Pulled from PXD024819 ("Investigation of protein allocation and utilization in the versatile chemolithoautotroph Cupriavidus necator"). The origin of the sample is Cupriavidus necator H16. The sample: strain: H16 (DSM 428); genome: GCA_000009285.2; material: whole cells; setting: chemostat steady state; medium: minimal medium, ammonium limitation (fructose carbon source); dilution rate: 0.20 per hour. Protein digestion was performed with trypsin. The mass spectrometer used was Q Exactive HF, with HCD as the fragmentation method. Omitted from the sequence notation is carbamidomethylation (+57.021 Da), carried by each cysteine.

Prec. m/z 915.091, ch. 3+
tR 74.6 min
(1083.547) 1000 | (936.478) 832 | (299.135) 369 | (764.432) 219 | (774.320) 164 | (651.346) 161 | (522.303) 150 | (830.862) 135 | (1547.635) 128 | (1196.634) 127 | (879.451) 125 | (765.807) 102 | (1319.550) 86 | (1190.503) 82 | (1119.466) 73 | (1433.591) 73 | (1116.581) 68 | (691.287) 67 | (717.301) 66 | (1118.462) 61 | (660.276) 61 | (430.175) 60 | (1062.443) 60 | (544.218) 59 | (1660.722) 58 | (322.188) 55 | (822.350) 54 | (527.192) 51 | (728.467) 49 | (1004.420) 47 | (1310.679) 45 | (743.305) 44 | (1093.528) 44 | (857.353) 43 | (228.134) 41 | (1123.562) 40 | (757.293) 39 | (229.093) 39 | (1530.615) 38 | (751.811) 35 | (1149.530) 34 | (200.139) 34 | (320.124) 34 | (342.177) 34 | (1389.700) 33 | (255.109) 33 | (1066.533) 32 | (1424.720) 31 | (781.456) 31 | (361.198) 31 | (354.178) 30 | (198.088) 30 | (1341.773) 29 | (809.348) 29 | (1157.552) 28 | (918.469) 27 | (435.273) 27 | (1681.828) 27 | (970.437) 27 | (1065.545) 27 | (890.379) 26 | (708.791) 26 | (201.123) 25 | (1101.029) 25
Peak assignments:
322.188  y2 +FR
435.273  y3 +L
522.303  y4 +S
651.346  y5 +E
764.432  y6 +L
879.451  y7 +D
936.478  y8 +G
1083.547  y9 +F
1196.634  y10 +L
1310.679  y11 +N
1424.720  y12 +N
1681.828  y15 +GAE
1157.552  y20 2+
299.135  b3 +(+26)-TGN
430.175  b4 +M
544.218  b5 +N
691.287  b6 +F
1062.443  b9 +SHF
1119.466  b10 +G
1190.503  b11 +A
1319.550  b12 +E
660.276  b12 2+
1433.591  b13 +N
717.301  b13 2+
1547.635  b14 +N
774.320  b14 2+
1660.722  b15 +L
830.862  b15 2+
918.469  y8-H2O
1065.545  y9-H2O
527.192  b5-NH3
708.791  b13-NH3 2+
1530.615  b14-NH3
765.807  b14-NH3 2+
822.350  b15-NH3 2+
200.139  internal-NL-CO
201.123  internal-SL
228.134  internal-NL
229.093  internal-NN
320.124  internal-FGD
342.177  internal-NNL
Interpretation: (+26)-TGNMNFSHFGAENNLFGDLESLFR (likely)
Precursor neutral mass: 2742.251 Da